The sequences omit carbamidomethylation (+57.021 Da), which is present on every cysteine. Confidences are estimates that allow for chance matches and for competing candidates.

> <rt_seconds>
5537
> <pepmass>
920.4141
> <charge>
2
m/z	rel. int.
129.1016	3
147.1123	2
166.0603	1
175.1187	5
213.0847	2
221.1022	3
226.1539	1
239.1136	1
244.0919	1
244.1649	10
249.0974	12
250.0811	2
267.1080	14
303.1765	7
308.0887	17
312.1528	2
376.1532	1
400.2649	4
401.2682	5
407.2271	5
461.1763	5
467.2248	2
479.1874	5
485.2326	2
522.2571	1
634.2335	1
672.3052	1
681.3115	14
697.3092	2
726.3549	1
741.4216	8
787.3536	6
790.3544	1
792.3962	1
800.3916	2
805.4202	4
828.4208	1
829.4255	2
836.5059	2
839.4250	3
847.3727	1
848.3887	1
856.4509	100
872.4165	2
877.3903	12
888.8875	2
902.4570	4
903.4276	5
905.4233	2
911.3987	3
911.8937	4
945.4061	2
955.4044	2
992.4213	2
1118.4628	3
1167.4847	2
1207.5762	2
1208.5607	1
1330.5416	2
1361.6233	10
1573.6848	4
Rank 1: EHPDPGSKDPEEDYPK, 90%
Mods: none | Formula: C79H114N20O31 | Calculated monoisotopic mass: 1838.7959 Da | Error: +9.6 ppm | Explained intensity: 37% | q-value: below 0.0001 | Protein: Set1/Ash2 histone methyltransferase complex subunit ASH2 (ash2l, F1RAW8) | Species: Danio rerio | Precursor neutral mass: 1838.814 Da
Matched peaks: 129.1016: y1-H2O, 147.1123: y1, 226.1539: y2-H2O, 239.1136: a2, 244.1649: y2, 249.0974: b2-H2O, 267.1080: b2, 407.2271: y3, 461.1763: b4-H2O, 479.1874: b4, 485.2326: int. PGSKD, 522.2571: y4, 634.2335: int. PEEDY, 672.3052: y12-H2O++, 681.3115: y12++, 787.3536: y14++, 847.3727: y15-NH3++, 848.3887: b8, 877.3903: y7, 911.3987: precursor-H2O++, 911.8937: precursor-NH3++, 945.4061: b9-H2O, 992.4213: y8, 1361.6233: y12, 1573.6848: y14

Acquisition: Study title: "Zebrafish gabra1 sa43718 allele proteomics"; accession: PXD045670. The sample was obtained from Danio rerio. The sample: material: whole brain homogenate. The peptides result from digestion with trypsin. Instrument of acquisition: Q Exactive.